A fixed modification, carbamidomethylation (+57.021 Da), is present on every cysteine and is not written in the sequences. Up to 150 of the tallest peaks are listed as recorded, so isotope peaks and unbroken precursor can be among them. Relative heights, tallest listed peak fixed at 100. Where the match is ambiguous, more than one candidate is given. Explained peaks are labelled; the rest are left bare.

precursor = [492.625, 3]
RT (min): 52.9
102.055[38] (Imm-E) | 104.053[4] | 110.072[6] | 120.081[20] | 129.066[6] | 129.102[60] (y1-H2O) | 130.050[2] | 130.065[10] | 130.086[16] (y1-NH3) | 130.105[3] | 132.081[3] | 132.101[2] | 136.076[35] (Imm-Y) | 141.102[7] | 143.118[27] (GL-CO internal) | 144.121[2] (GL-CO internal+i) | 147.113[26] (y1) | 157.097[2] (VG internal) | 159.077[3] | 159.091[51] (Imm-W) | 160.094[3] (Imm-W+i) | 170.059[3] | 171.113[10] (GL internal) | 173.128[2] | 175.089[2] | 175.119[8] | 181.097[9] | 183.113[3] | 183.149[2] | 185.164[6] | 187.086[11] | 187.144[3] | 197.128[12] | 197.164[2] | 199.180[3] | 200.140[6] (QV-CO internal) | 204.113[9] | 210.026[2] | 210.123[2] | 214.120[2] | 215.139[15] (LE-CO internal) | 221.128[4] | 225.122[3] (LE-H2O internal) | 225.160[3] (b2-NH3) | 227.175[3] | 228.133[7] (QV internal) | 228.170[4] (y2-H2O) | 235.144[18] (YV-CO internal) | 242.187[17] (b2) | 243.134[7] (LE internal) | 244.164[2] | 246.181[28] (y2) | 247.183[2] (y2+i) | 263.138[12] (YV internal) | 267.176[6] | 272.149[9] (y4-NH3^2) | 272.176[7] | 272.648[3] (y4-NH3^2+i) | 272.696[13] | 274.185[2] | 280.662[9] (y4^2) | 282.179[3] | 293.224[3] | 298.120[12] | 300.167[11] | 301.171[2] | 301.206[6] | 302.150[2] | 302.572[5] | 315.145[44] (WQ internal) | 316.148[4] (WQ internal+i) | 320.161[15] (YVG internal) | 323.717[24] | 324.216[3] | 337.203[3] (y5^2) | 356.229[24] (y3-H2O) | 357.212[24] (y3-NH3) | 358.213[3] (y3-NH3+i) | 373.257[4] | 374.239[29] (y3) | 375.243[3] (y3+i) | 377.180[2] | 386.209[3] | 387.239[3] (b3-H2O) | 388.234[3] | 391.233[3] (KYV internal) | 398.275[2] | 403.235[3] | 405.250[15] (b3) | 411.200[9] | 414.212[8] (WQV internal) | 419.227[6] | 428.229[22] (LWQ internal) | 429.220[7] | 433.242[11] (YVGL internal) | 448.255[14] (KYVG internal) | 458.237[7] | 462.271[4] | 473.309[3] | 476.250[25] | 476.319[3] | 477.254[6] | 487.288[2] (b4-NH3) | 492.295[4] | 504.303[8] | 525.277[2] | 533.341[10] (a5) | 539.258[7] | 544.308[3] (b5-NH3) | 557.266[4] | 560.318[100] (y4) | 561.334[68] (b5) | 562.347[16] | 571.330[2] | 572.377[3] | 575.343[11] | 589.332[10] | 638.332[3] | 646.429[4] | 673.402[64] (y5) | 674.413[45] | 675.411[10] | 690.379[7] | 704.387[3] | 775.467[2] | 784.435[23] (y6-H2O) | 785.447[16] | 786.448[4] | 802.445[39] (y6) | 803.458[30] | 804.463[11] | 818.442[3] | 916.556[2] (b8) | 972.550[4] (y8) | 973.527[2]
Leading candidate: LKYVGLELWQVK
How sure: confident
Next best: n/a
Molecular formula: C72H114N16O17
Calculated mass: 1474.8548 Da
Explained intensity: 63%
Bond coverage: 10 of 11
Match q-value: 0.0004
Neutral mass: 1474.853 Da

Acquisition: Cleaved with trypsin. Measurements were performed with Q Exactive HF as the instrument.